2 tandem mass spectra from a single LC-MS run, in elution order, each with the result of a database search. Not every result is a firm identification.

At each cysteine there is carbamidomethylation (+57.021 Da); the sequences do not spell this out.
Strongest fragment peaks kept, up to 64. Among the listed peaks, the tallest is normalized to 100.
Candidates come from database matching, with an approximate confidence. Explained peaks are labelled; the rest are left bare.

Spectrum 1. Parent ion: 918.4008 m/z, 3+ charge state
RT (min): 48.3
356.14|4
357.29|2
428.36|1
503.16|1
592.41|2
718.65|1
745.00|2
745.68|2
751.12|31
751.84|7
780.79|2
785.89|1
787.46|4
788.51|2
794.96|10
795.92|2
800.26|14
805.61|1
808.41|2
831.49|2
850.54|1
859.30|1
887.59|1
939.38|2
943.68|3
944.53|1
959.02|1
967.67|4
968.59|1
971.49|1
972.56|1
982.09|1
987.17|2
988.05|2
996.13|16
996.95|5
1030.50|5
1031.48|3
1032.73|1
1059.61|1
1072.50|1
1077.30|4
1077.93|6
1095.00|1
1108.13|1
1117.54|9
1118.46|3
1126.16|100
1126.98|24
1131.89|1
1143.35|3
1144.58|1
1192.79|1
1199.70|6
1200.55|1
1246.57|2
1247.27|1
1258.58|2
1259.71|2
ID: unidentified

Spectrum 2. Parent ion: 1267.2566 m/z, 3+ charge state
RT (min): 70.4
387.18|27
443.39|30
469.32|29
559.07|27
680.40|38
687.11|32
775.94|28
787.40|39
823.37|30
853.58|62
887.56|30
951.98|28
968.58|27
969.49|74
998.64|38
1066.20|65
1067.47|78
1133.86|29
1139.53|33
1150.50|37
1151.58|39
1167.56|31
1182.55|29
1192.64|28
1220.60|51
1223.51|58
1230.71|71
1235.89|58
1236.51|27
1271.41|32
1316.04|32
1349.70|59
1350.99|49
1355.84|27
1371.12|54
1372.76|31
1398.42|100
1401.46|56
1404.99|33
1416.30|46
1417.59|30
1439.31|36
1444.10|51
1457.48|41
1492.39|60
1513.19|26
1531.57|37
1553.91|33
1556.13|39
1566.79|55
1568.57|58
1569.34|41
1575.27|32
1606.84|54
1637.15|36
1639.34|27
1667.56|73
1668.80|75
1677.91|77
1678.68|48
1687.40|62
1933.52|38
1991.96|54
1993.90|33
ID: not identified

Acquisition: The sample under study is from Homo sapiens. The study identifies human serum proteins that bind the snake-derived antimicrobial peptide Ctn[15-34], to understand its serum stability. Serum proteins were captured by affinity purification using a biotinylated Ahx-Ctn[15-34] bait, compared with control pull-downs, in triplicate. The peptides result from digestion with trypsin. Fragmentation by CID; spectra measured on LTQ Orbitrap Velos. Fragment m/z values are accurate only to about 0.5.